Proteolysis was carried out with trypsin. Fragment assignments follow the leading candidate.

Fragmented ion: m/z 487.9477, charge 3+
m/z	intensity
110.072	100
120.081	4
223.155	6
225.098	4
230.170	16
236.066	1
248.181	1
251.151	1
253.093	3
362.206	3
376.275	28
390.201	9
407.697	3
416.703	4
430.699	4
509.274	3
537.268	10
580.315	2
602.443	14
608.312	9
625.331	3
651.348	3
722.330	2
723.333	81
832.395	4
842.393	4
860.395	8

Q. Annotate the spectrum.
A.
y1: 376.275
y3: 602.443
b1: 390.201
b2: 537.268
b3: 608.312
b4: 723.333
b5: 860.395
b5++: 430.699
a1: 362.206
a2: 509.274
a3: 580.315
a5: 832.395
internal HI-CO: 223.155
internal DH-CO: 225.098
internal HI: 251.151
internal DH: 253.093
immonium H: 110.072
immonium F: 120.081
whole tag: 230.170

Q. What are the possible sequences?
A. [TMT6plex]-C[Carbamidomethyl]FADHILK[TMT6plex], firm, 99%

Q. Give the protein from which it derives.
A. Ferrochelatase, mitochondrial (FECH, P22830), residues 236 to 243.

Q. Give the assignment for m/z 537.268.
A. The ion observed at m/z 537.268 is b2. It represents the first 2 residues (CF), charge 1+.